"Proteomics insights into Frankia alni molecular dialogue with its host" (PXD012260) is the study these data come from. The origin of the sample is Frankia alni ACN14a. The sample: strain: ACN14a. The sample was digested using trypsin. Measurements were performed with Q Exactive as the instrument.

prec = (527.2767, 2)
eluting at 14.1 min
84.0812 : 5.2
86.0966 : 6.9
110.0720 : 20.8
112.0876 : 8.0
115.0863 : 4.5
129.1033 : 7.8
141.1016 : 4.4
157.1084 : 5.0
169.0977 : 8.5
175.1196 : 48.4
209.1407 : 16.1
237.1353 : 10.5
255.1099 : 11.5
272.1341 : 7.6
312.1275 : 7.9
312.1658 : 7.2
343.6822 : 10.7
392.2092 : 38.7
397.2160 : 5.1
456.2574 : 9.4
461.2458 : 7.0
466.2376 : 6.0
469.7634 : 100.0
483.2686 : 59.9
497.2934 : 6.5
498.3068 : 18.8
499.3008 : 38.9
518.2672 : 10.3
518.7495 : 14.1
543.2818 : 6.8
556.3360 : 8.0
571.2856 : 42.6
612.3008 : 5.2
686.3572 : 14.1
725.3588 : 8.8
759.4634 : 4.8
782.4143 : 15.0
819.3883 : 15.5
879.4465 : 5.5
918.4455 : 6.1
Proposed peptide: DRGLEPGPGR
Confidence: 99%
Other possibilities: n/a
Modified residues: none
Molecular formula: C43H72N16O15
Calculated mass: 1052.5363 Da
Mass error: +2.4 ppm
Explained intensity: 57%
Backbone bonds with an ion: 5 of 9
Measured neutral mass: 1052.539 Da
Ion assignments:
84.0812 : 5.2 = unassigned
86.0966 : 6.9 = L/I immonium
110.0720 : 20.8 = unassigned
112.0876 : 8.0 = R-NH3 immonium
115.0863 : 4.5 = unassigned
129.1033 : 7.8 = unassigned
141.1016 : 4.4 = unassigned
157.1084 : 5.0 = y1-H2O
169.0977 : 8.5 = unassigned
175.1196 : 48.4 = y1
209.1407 : 16.1 = unassigned
237.1353 : 10.5 = unassigned
255.1099 : 11.5 = b2-NH3
272.1341 : 7.6 = b2
312.1275 : 7.9 = b3-NH3
312.1658 : 7.2 = y3-NH3
343.6822 : 10.7 = unassigned
392.2092 : 38.7 = unassigned
397.2160 : 5.1 = unassigned
456.2574 : 9.4 = internal RGLE
461.2458 : 7.0 = y9-NH3++
466.2376 : 6.0 = y5-NH3
469.7634 : 100.0 = y9++
483.2686 : 59.9 = y5
497.2934 : 6.5 = unassigned
498.3068 : 18.8 = unassigned
499.3008 : 38.9 = unassigned
518.2672 : 10.3 = prec-H2O++
518.7495 : 14.1 = unassigned
543.2818 : 6.8 = unassigned
556.3360 : 8.0 = unassigned
571.2856 : 42.6 = b5
612.3008 : 5.2 = unassigned
686.3572 : 14.1 = unassigned
725.3588 : 8.8 = b7
759.4634 : 4.8 = unassigned
782.4143 : 15.0 = y8
819.3883 : 15.5 = unassigned
879.4465 : 5.5 = unassigned
918.4455 : 6.1 = unassigned